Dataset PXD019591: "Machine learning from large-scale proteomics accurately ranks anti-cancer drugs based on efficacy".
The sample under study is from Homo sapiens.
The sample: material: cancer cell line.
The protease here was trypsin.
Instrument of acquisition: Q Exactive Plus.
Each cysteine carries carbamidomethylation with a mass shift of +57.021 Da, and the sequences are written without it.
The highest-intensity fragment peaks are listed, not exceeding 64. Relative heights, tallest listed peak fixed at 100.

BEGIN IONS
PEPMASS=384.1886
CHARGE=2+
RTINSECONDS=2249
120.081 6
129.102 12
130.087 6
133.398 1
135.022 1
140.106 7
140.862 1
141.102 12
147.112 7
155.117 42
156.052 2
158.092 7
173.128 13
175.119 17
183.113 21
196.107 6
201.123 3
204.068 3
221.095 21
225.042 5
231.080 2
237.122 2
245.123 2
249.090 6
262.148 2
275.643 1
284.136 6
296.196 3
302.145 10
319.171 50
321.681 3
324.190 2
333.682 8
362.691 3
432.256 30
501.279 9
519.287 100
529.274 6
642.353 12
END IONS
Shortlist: {"M(ox)TLSGSR": "80%", "M(ox)TSLGSR": "10%"}
Observed mass: 766.363 Da
Matched peaks for the leading candidate: 175.119 y1 | 262.148 y2 | 319.171 y3 | 519.287 y5 | 249.090 b2 | 158.092 y1-NH3 | 245.123 y2-NH3 | 302.145 y3-NH3 | 501.279 y5-H2O | 231.080 b2-H2O | 221.095 a2 | 173.128 internal LS-CO | 183.113 internal LS-H2O | 201.123 internal LS